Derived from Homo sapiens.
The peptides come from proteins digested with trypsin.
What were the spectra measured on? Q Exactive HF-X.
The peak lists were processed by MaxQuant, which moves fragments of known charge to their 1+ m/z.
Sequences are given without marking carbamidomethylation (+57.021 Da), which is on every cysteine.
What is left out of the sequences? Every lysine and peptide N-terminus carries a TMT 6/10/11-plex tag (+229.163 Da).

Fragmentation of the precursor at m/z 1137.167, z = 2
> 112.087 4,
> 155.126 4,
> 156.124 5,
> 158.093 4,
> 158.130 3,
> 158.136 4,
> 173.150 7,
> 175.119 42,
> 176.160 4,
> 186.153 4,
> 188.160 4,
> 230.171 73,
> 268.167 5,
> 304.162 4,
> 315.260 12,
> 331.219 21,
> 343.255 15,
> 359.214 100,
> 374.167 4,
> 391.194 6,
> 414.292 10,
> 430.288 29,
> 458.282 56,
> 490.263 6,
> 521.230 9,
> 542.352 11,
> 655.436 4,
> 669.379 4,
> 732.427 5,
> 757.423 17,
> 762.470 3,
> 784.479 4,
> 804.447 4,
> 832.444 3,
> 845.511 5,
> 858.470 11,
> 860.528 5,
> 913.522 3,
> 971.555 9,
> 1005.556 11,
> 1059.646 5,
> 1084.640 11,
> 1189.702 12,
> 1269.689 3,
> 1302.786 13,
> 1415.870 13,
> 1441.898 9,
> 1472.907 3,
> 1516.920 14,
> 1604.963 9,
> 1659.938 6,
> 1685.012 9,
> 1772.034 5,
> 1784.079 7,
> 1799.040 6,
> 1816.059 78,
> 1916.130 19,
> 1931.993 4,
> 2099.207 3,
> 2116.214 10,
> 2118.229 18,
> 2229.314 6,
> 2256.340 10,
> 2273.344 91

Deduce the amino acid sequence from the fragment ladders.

The precursor ion (m/z 1137.167, charge 2+) has a neutral mass of 2272.319 Da.

From the C-terminus, the y series, with water plus one proton (19.018) as its origin:
y1 175.119: +156.101 = R
y2 304.162: +129.043 = E
y3 391.194: +87.032 = S
y4 490.263: +99.069 = V
y ion 757.423: +267.160 = an unassigned stretch
y ion 858.470: +101.047 = T
y ion 971.555: +113.085 = L/I
y ion 1084.640: +113.085 = L/I
y ion 1441.898: +357.258 = K(+229.16)
y ion 1604.963: +163.065 = Y
y ion 1816.059: +211.096 = possibly N + P
Spacing between the final y ion and MH+: 457.27 = possibly D + L/I, or E + V, or M + P, or N + N, after taking off the terminal +229.16

Beginning at a proton (1.007), read the b ions from the N-terminus:
b1 359.214: +358.207 = E with the terminal +229.16
b2 458.282: +99.068 = V
b4 669.379: +211.097 = possibly N + P
b5 832.444: +163.065 = Y
b6 1189.702: +357.258 = K(+229.16)
b7 1302.786: +113.084 = L/I
b8 1415.870: +113.084 = L/I
b9 1516.920: +101.050 = T
b11 1685.012: +168.092 = possibly A + P
b12 1784.079: +99.067 = V
b ion 2099.207: +315.128 = possibly E + W
What is left from the last b ion to MH+ less water: 156.11 = R

So far the sequence reads EV[211.097]YKLLT[168.092]VVSER, with masses in place of the unread parts. Each L may be isoleucine.

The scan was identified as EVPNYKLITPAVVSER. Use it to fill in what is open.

- PN: calculated 211.096, observed 211.097
- PA: calculated 168.090, observed 168.092
Total: 2272.320 Da calculated, 2272.319 Da from the precursor.

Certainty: 99%
What each peak is: 359.214 b1+ | 2273.344 prec+ | 1816.059 y14+ | 230.171 tag ion | 458.282 b2+ | 175.119 y1+ | 430.288 a2+ | 331.219 a1+ | 757.423 y7+ | 1516.920 b9+ | 1415.870 b8+ | 1302.786 b7+ | 1189.702 b6+ | 858.470 y8+ | 1084.640 y10+ | 1604.963 y12+ | 971.555 y9+ | 1441.898 y11+ | 1685.012 b11+ | 1784.079 b12+ | 391.194 y3+ | 1799.040 y14-NH3+ | 490.263 y4+ | 732.427 internal-PNYK | 268.167 internal-PAV | 845.511 internal-PNYKL | 804.447 a5+ | 158.093 y1-NH3+ | 669.379 b4+ | 112.087 immonium R-NH3 | 304.162 y2+ | 374.167 y3-NH3+ | 832.444 b5+ | 2099.207 b15+